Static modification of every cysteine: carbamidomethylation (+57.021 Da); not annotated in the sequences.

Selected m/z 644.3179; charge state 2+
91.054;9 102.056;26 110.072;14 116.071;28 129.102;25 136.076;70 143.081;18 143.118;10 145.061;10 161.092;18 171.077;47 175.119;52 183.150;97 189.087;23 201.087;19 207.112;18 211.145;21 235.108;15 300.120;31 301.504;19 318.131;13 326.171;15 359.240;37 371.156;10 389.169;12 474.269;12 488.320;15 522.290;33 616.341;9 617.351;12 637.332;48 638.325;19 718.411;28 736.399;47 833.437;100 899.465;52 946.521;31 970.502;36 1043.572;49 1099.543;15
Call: STEAYVYDAIR, probability 0.99
Calculated mass: 1286.6143 Da
Error: +5.4 ppm
Explained intensity: 52%
Bond coverage: 8 of 10
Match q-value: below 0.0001
Protein: Acetyl-CoA C-acetyltransferase (OGH68_32580, A0ABY6IFC6)
Protein positions: 2-12
Taxon: Streptomyces peucetius
Ions assigned: y1 (175.12), y3 (359.24), y4 (474.27), y5 (637.33), y6 (736.40), y7 (899.47), y8 (970.50), y9 (1099.54), b2 (189.09), b3 (318.13), b4 (389.17), b2-18 (171.08), b3-18 (300.12), b4-18 (371.16), a2 (161.09), internal-EA (201.09), internal-AY-28 (207.11), internal-AY (235.11), Imm-E (102.06), Imm-Y (136.08)
Probable co-eluting peptide: SGVPIDTETIVR [z=2] - b2 (145.06), y4 (488.32), y6 (718.41), y7 (833.44), y8 (946.52), y9 (1043.57)

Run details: The material is from Streptomyces peucetius subsp. caesius. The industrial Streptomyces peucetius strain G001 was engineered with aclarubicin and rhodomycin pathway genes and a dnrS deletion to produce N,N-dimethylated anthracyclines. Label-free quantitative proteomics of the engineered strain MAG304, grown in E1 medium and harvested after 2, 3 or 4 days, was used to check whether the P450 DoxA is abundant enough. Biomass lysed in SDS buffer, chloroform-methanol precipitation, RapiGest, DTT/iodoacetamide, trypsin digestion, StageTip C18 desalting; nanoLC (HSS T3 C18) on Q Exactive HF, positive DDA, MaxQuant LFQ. Proteolytic enzyme: trypsin. Spectra were acquired by HCD fragmentation; the instrument was Q Exactive HF.